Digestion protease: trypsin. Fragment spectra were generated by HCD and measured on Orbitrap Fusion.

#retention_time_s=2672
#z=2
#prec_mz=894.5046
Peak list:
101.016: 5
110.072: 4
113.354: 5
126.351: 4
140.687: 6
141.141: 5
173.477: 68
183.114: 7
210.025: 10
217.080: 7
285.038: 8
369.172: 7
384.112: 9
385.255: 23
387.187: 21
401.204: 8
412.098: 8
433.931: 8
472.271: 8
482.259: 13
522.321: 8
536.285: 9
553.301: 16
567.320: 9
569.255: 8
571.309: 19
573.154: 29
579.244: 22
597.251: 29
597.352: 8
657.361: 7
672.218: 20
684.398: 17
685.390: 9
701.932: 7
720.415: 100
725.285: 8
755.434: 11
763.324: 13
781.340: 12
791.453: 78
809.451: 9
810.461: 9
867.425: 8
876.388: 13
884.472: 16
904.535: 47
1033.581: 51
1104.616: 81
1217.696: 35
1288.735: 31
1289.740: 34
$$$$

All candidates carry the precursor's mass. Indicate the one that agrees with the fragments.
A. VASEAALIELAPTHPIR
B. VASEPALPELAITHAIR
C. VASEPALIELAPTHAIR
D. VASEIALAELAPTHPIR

D; VASEIALAELAPTHPIR. A count of matched b and y ions gives 10 for A, 3 for B, 3 for C and 14 for D.

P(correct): 99%
Explained peaks: 720.415 [y6], 1104.616 [y10], 791.453 [y7], 1033.581 [y9], 904.535 [y8], 1217.696 [y11], 1289.740 [y12 M+1], 1288.735 [y12], 385.255 [y3], 387.187 [b4], 571.309 [b6], 684.398 [b7], 553.301 [b6-H2O], 884.472 [b9], 482.259 [b5-H2O], 755.434 [b8], 809.451 [y15++], 401.204 [int ASEI], 217.080 [int SE], 369.172 [b4-H2O], 110.072 [H immonium]